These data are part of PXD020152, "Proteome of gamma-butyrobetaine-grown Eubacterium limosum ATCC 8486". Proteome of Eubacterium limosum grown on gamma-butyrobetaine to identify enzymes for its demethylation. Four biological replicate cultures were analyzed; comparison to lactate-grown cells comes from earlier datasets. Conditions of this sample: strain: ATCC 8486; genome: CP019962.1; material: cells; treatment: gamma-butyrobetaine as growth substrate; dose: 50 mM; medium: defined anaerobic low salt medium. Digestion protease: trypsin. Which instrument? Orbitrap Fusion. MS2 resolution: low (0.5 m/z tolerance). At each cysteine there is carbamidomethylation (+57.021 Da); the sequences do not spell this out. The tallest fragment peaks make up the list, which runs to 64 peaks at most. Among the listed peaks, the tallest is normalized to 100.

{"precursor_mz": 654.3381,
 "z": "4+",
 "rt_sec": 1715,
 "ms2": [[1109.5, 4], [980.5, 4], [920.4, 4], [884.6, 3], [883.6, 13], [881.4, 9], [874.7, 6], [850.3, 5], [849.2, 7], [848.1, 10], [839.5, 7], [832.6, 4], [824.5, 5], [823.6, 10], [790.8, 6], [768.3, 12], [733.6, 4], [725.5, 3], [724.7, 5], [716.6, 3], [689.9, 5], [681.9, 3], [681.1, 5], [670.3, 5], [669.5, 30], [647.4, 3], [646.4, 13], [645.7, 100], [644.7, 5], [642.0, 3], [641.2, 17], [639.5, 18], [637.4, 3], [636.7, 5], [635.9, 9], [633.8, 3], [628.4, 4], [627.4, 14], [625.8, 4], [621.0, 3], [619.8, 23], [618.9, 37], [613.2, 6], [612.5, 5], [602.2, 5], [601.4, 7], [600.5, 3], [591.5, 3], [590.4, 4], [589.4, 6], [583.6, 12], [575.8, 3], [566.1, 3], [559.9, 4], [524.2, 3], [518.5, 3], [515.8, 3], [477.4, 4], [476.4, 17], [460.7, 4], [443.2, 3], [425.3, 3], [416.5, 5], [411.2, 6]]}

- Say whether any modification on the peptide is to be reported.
  The answer is no.

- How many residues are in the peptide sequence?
  A total of 24 residues.

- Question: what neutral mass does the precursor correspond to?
  The m/z less the proton mass (1.00728), all multiplied by 4, is 2613.323 Da.

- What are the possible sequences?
  - KSQVFSTAADNQTAVDIHVLQGER (confidence 99%)

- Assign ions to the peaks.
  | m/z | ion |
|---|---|
| 618.9 | y11++ |
| 669.5 | y12++ |
| 639.5 | b12++ |
| 476.4 | y8++ |
| 883.6 | y16++ |
| 823.6 | b16-H2O++ or y23-H2O+++ |
| 848.1 | y15++ |
| 920.4 | b9 |
| 443.2 | b4 |

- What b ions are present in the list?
  b4, b9 and b12.

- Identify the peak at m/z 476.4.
  At m/z 476.4: y8++, corresponding to the last 8 residues (IHVLQGER), charge 2+.

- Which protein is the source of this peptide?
  Chaperone protein DnaK (dnaK, A0AAC9QTZ0), residues 395 to 418.

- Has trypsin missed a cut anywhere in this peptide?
  1 in total, after K1.